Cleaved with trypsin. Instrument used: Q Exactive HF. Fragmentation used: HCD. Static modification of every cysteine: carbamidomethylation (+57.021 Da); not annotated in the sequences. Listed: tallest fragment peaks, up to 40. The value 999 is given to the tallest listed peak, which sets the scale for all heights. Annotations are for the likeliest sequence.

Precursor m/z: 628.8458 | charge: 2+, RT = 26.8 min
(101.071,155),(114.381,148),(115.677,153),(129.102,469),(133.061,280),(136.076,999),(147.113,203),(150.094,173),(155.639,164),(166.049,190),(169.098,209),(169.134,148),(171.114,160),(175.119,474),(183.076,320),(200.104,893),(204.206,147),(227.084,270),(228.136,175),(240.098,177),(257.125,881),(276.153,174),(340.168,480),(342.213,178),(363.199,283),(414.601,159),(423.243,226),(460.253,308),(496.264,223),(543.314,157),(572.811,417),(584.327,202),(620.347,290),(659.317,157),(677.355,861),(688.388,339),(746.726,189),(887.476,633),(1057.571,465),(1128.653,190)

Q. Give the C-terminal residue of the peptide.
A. K = lysine.

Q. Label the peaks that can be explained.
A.
ion	m/z
b2	200.104
b3	257.125
y8	887.476
y1-H2O	129.102
y10	1057.571
y6	688.388
b2-NH3	183.076
b5-H2O	423.243
y1	147.113
y11-H2O++	584.327
b3-NH3	240.098
y2	276.153
Imm-Q	101.071

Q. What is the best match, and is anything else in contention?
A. AQGIAQGELIEK
ID confidence: confident
Could also be: none in contention

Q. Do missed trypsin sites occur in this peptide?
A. No missed sites.